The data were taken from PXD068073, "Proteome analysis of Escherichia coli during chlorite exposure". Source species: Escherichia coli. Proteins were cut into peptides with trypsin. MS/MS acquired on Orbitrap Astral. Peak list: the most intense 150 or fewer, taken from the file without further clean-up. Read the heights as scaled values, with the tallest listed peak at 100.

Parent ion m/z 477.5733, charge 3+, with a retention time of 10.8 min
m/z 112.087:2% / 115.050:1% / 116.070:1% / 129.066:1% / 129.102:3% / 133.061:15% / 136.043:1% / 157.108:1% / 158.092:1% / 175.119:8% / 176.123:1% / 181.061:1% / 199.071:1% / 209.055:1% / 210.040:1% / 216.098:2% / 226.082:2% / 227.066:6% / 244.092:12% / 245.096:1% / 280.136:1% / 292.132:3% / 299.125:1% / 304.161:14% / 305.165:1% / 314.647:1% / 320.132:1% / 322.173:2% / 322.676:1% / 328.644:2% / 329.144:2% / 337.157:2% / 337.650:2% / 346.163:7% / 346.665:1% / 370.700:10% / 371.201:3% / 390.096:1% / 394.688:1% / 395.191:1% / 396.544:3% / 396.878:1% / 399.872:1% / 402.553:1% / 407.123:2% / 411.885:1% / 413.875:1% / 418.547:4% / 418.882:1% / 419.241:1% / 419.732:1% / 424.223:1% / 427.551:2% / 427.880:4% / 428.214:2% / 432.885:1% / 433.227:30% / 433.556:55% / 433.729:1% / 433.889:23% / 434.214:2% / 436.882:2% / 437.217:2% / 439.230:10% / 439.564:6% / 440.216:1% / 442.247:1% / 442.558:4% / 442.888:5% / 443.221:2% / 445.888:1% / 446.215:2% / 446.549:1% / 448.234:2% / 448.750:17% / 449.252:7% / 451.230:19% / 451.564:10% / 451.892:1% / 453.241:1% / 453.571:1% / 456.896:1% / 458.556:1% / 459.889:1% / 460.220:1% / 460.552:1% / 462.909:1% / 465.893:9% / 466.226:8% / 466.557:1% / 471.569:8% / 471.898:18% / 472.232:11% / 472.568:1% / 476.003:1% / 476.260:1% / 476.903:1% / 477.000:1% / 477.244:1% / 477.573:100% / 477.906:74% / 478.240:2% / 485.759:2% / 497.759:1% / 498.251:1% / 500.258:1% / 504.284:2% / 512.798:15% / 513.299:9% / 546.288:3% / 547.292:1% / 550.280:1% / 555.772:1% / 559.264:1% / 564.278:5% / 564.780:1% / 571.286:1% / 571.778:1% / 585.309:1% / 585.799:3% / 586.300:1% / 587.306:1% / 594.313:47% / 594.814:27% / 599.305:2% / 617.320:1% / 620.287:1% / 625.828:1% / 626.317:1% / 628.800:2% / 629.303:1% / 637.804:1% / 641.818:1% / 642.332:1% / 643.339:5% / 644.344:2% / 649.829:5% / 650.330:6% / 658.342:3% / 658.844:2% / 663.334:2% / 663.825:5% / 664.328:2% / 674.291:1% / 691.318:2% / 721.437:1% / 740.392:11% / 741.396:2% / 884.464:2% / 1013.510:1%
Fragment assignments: 175.119 = y(1) | 304.161 = y(2) | 546.288 = y(4) | 643.339 = y(5) | 322.173 = y(5)++ | 740.392 = y(6) | 370.700 = y(6)++ | 448.750 = y(7)++ | 512.798 = y(8)++ | 594.313 = y(9)++ | 396.544 = y(9)+++ | 658.342 = y(10)++ | 439.230 = y(10)+++ | 244.092 = b(2) | 407.123 = b(3) | 691.318 = b(5) | 346.163 = b(5)++ | 394.688 = b(6)++ | 564.278 = b(9)++ | 628.800 = b(10)++ | 157.108 = y(1)-H2O | 158.092 = y(1)-NH3 | 626.317 = y(5)-NH3 | 504.284 = y(8)-NH3++ | 585.309 = y(9)-H2O++ | 585.799 = y(9)-NH3++ | 649.829 = y(10)-NH3++ | 226.082 = b(2)-H2O | 227.066 = b(2)-NH3 | 390.096 = b(3)-NH3 | 674.291 = b(5)-NH3 | 337.157 = b(5)-H2O++ | 337.650 = b(5)-NH3++ | 434.214 = b(7)-H2O++ | 620.287 = b(10)-NH3++ | 216.098 = a(2) | 471.569 = parent-H2O+++ | 471.898 = parent-NH3+++ | 477.573 = parent+++ | 292.132 = internal M(diox)K | 448.234 = internal M(diox)KR | 112.087 = imm. R-NH3 | 176.123 = y(1) 13C | 245.096 = b(2) 13C | 305.165 = y(2) 13C | 322.676 = y(5)++ 13C | 346.665 = b(5)++ 13C | 371.201 = y(6)++ 13C | 395.191 = b(6)++ 13C | 396.878 = y(9)+++ 13C | 439.564 = y(10)+++ 13C | 449.252 = y(7)++ 13C | 472.232 = parent-NH3+++ 13C | 472.568 = parent-NH3+++ 13C2 | 477.906 = parent+++ 13C | 478.240 = parent+++ 13C2 | 513.299 = y(8)++ 13C | 547.292 = y(4) 13C | 564.780 = b(9)++ 13C | 586.300 = y(9)-NH3++ 13C | 594.814 = y(9)++ 13C | 629.303 = b(10)++ 13C | 644.344 = y(5) 13C | 650.330 = y(10)-NH3++ 13C | 658.844 = y(10)++ 13C | 741.396 = y(6) 13C
Proposed sequence: DQM(diox)KRPPLEER - high
Elemental formula: C58H99N19O21S
Calculated mass: 1429.6984 Da
Backbone bonds with an ion: 9 of 10
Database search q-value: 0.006
Protein match: Periplasmic chaperone Spy (spy, Q8XDZ4)
Position in protein: 74-84
Species: Escherichia coli
Stretches of unproven order: L8-E9